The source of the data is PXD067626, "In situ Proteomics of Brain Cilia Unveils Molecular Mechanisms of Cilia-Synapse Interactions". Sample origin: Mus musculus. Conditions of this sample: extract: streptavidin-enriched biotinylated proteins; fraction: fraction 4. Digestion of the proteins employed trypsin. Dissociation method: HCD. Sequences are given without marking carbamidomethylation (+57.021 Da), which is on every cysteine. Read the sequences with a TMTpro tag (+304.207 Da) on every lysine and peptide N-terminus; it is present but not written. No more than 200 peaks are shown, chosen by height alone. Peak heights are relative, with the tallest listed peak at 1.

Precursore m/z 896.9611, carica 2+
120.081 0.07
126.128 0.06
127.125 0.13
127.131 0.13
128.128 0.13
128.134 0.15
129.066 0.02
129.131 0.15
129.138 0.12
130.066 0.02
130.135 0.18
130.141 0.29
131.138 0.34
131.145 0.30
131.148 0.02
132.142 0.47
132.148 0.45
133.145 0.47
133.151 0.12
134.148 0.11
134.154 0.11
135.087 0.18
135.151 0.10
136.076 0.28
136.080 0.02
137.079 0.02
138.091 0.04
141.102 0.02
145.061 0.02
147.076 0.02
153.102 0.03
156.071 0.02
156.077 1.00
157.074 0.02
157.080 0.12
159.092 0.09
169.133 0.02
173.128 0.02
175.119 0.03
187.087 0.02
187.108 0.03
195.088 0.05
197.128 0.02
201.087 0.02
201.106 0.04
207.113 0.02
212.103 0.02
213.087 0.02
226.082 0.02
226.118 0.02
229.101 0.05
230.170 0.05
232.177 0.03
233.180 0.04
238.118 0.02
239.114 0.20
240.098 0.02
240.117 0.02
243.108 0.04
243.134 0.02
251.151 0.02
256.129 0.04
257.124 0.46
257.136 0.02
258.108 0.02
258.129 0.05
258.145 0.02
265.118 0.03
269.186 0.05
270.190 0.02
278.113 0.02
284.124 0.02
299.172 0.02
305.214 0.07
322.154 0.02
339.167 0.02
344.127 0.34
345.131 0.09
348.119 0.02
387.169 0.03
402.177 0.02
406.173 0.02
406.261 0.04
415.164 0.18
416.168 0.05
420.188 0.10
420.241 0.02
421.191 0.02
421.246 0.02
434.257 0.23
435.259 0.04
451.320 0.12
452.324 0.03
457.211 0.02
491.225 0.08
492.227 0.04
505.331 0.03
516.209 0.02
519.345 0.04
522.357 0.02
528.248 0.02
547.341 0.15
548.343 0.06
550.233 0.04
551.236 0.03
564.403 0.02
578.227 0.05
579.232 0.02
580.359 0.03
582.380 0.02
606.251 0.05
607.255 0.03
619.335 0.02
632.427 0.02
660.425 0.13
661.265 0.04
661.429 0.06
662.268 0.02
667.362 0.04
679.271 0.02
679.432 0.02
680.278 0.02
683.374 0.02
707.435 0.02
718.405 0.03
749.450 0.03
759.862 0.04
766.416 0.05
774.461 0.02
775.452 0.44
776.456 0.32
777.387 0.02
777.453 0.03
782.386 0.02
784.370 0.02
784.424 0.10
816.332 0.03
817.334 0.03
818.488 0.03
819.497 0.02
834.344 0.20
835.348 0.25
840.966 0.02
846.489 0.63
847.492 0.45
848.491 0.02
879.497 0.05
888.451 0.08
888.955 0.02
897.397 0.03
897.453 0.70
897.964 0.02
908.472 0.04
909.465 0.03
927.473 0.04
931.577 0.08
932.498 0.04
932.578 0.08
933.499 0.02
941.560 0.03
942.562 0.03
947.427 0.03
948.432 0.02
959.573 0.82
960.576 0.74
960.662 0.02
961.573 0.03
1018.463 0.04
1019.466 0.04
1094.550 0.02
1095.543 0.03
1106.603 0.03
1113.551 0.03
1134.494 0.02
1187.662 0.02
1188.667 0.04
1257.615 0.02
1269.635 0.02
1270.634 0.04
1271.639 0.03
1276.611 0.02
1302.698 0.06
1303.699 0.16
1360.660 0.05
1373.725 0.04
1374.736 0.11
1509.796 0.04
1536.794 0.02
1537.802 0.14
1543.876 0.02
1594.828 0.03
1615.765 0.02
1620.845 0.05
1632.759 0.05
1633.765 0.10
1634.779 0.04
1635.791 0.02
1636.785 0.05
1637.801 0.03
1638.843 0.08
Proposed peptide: ELLDALPMDAYTH, 0.99
Modifications: only the fixed ones
Molecular formula: C74[13C]7H126N16[15N]2O25S
Precursor error: +2.2 ppm
Intensity explained: 72%
Source protein: Ganglioside-induced differentiation-associated protein 1-like 1 (Gdap1l1, Q8VE33)
Organism: Mus musculus
Fragment annotation: y1 = 156.077, y2 = 257.124, y3 = 420.188, y4 = 491.225, y5 = 606.251, y7 = 834.344, y8 = 947.427, y9 = 1018.463, b1 = 434.257, b2 = 547.341, b3 = 660.425, b4 = 775.452, b5 = 846.489, b6 = 959.573, b8 = 1187.662, b9 = 1302.698, b10 = 1373.725, b11 = 1536.794, y2-H2O = 239.114, y3-H2O = 402.177, y7-H2O = 816.332, b6-H2O = 941.560, a1 = 406.261, a2 = 519.345, a3 = 632.427, a5 = 818.488, a6 = 931.577, parent-NH3^2 = 888.451, internal PM-CO = 201.106, internal PM = 229.101, internal YT = 265.118, internal PMD = 344.127, internal PMDA = 415.164, internal LPMD = 457.211, internal PMDAY = 578.227, internal PMDAYT = 679.271, imm Y = 136.076, cleaved tag = 305.214, reporter ion = 126.128, reporter ion = 127.125, reporter ion = 127.131, reporter ion = 128.128, reporter ion = 128.134, reporter ion = 129.131, reporter ion = 129.138, reporter ion = 130.135, reporter ion = 130.141, reporter ion = 131.138, reporter ion = 131.145, reporter ion = 131.148, reporter ion = 132.142, reporter ion = 132.148, reporter ion = 133.145, reporter ion = 133.151, reporter ion = 134.148, reporter ion = 134.154, reporter ion = 135.151, imm Y 13C = 137.079, y1 13C = 157.080, y2-H2O 13C = 240.117, y2 13C = 258.129, internal PMD 13C = 345.131, internal PMDA 13C = 416.168, y3 13C = 421.191, b1 13C = 435.259, y4 13C = 492.227, b2 13C = 548.343, internal PMDAY 13C = 579.232, y5 13C = 607.255, b3 13C = 661.429, internal PMDAYT 13C = 680.278, b4 13C = 776.456, b4 13C2 = 777.453, y7-H2O 13C = 817.334, a5 13C = 819.497, b5 13C = 847.492, b5 13C2 = 848.491, parent-NH3^2 13C = 888.955, a6 13C = 932.578, y8 13C = 948.432, b6 13C = 960.576, b6 13C2 = 961.573, y9 13C = 1019.466